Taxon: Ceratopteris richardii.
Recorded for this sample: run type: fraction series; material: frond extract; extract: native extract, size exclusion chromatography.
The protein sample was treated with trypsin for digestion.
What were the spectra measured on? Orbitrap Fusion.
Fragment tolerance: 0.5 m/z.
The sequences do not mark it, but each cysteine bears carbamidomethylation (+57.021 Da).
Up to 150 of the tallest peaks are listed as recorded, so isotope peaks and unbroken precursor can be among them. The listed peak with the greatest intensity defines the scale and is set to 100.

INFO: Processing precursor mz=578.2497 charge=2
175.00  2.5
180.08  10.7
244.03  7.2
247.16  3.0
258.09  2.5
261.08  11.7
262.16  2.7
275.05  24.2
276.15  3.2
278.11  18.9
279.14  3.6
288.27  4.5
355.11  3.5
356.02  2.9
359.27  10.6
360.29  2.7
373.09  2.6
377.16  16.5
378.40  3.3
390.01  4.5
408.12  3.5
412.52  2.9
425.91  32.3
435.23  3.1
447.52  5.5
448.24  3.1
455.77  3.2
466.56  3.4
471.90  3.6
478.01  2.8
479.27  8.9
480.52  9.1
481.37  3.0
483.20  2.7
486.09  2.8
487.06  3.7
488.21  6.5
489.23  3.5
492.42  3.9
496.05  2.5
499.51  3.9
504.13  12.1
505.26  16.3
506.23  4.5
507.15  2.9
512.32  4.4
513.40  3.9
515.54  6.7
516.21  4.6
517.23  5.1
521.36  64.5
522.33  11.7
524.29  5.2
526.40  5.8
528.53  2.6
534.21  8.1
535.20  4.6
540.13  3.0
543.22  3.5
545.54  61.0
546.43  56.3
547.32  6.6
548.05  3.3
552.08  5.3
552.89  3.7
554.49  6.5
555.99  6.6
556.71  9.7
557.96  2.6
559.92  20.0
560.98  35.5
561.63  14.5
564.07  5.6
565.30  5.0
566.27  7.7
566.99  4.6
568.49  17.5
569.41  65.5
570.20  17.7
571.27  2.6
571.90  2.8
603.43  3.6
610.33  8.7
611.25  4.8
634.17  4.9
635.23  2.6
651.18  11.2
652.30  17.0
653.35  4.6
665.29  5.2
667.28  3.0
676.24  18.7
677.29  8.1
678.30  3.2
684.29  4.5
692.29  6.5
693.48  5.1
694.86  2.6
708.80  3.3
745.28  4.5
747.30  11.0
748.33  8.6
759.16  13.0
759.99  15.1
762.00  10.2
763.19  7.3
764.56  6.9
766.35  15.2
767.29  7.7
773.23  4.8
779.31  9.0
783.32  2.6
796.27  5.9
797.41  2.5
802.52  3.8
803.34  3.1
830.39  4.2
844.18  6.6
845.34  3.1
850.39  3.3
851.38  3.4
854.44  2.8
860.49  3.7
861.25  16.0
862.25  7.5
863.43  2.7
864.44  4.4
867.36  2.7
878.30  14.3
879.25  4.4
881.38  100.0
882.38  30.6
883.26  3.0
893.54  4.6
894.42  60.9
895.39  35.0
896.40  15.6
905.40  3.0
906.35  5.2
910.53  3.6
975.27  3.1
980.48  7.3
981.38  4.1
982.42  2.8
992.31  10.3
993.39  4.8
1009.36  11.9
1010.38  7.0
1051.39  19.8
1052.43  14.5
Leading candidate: NCDNFQVMK (99%)
Error: -0.0 ppm
Bonds covered: 8 of 8
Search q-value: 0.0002
Observed mass: 1154.485 Da
Stretches of unproven order: none
Fragment annotation: 258.09 is b2-NH3 | 261.08 is y2-NH3 | 275.05 is b2 | 278.11 is y2 | 373.09 is b3-NH3 | 377.16 is y3 | 390.01 is b3 | 486.09 is b4-H2O | 487.06 is b4-NH3 | 488.21 is y4-NH3 | 504.13 is b4 | 505.26 is y4 | 506.23 is y4 isotope | 521.36 is y8++ | 569.41 is precursor-H2O++ | 634.17 is b5-NH3 | 651.18 is b5 | 652.30 is y5 | 653.35 is y5 isotope | 766.35 is y6 | 767.29 is y6 isotope | 779.31 is b6 | 861.25 is b7-NH3 | 862.25 is b7-NH3 isotope | 878.30 is b7 | 879.25 is b7 isotope | 881.38 is y7 | 882.38 is y7 isotope | 992.31 is b8-NH3 | 993.39 is b8-NH3 isotope | 1009.36 is b8 | 1010.38 is b8 isotope